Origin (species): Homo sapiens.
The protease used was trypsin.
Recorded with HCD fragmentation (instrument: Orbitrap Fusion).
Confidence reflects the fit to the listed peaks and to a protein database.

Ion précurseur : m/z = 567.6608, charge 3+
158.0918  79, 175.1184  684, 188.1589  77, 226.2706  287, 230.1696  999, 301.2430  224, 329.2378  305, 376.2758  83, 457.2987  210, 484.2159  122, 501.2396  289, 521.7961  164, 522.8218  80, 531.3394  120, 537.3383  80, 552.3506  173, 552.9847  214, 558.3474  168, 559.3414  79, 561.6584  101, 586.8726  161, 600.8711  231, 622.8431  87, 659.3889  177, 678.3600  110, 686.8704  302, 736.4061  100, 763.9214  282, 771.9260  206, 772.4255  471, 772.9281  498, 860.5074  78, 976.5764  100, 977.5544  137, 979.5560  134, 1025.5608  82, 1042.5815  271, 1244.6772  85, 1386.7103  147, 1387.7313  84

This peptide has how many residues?
Peptide length = 12 residues.

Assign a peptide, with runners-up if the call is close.
[+229.1629]-VQTTPSK[+229.1629]PGGDR [very strong, 99%]

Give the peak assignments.
175.1184 → y1
501.2396 → y5
1042.5815 → y8
521.7961 → y8++
1244.6772 → y10
622.8431 → y10++
686.8704 → y11++
329.2378 → b1
457.2987 → b2
558.3474 → b3
659.3889 → b4
600.8711 → b7++
763.9214 → b11++
158.0918 → y1-NH3
484.2159 → y5-NH3
1025.5608 → y8-NH3
678.3600 → y11-NH3++
301.2430 → a1
561.6584 → precursor-H2O+++
230.1696 → intact tag

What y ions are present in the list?
y1, y5, y8, y10 and y11.

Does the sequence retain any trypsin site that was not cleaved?
No missed cleavages.

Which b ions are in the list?
b1, b2, b3, b4, b7 and b11.

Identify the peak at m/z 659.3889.
Ion b4 is the peak at m/z 659.3889: the first 4 residues (VQTT), charge 1+.